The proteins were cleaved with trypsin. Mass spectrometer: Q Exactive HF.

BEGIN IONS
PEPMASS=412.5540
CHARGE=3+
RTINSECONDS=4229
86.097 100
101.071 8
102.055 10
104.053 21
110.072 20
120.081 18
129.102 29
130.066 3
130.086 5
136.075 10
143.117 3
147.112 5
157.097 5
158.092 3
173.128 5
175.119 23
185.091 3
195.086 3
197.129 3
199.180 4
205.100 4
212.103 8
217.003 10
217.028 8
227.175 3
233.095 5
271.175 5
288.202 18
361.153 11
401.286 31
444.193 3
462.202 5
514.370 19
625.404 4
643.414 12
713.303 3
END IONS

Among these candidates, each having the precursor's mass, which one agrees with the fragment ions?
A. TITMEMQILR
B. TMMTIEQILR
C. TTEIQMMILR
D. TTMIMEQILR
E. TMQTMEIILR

E fits best. The b and y ion matches total 3 for A, 4 for B, 3 for C, 3 for D and 8 for E.

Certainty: near certain, 99%
Peak labels: {"86.097": "imm(L/I)", "101.071": "imm(Q)", "102.055": "imm(E)", "104.053": "imm(M)", "158.092": "y(1)-NH3", "175.119": "y(1)", "199.180": "int(II-CO)", "205.100": "a(2)", "227.175": "int(II)", "233.095": "b(2)", "271.175": "y(2)-NH3", "288.202": "y(2)", "361.153": "b(3)", "401.286": "y(3)", "444.193": "b(4)-H2O", "462.202": "b(4)", "514.370": "y(4)", "625.404": "y(5)-H2O", "643.414": "y(5)"}